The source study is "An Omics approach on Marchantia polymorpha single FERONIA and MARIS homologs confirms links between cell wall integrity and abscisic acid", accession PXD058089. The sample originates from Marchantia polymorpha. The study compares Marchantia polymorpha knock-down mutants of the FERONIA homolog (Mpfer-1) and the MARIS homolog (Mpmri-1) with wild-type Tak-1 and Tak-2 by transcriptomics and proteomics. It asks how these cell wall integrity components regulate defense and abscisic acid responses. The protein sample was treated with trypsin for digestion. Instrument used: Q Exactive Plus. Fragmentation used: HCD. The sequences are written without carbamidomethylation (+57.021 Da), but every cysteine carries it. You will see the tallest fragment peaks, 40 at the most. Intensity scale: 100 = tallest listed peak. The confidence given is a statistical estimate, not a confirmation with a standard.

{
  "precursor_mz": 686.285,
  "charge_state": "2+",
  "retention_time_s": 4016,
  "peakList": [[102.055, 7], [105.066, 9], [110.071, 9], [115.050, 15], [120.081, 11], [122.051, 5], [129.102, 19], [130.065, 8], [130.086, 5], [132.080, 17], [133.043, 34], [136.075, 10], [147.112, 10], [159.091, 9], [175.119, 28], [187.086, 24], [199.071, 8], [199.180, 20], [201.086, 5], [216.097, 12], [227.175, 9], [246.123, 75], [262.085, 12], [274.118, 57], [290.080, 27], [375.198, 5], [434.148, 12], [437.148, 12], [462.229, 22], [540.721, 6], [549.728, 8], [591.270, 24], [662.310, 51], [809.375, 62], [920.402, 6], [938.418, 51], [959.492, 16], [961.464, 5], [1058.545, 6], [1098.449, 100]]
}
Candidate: SWCEFAESAER
ID confidence: 0.99
Share of listed intensity explained: 75%; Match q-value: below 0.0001; Measured neutral mass: 1370.555 Da; Stretches of unproven order: S1-W2, A9-E10
What each peak is:
102.055	imm E
120.081	imm F
133.043	imm C(cam)
159.091	imm W
175.119	y1
201.086	internal AE
246.123	a2
262.085	internal CE-CO
274.118	b2
290.080	internal CE
375.198	y3
434.148	b3
437.148	internal CEF
462.229	y4
540.721	y9-H2O++
549.728	y9++
591.270	y5
662.310	y6
809.375	y7
920.402	y8-H2O
938.418	y8
1098.449	y9